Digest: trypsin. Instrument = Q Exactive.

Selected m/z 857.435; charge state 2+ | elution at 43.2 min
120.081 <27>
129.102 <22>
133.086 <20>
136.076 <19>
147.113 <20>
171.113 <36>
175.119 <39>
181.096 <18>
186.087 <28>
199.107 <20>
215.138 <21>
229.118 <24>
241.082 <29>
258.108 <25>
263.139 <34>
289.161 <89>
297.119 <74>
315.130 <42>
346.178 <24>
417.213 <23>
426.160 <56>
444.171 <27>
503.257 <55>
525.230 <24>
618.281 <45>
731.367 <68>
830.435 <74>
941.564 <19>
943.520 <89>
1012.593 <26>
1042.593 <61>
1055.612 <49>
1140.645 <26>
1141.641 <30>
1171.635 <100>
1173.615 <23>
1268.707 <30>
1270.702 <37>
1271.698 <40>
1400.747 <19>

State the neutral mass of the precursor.
The expression (m/z − 1.00728) × 2 evaluates to 1712.855 Da.

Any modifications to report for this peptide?
Modifications to report: none.

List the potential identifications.
EGQEVEVLVLDVDNR
ID confidence: near certain
Other contenders: none

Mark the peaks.
175.119 = y1; 186.087 = internal-GQ; 229.118 = internal-EV; 258.108 = internal-QE; 289.161 = y2; 297.119 = b3-H2O; 315.130 = b3; 426.160 = b4-H2O; 444.171 = b4; 503.257 = y4; 525.230 = b5-H2O; 618.281 = y5; 731.367 = y6; 830.435 = y7; 943.520 = y8; 1042.593 = y9; 1171.635 = y10; 1270.702 = y11; 1271.698 = y11 13C

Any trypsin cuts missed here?
It has none.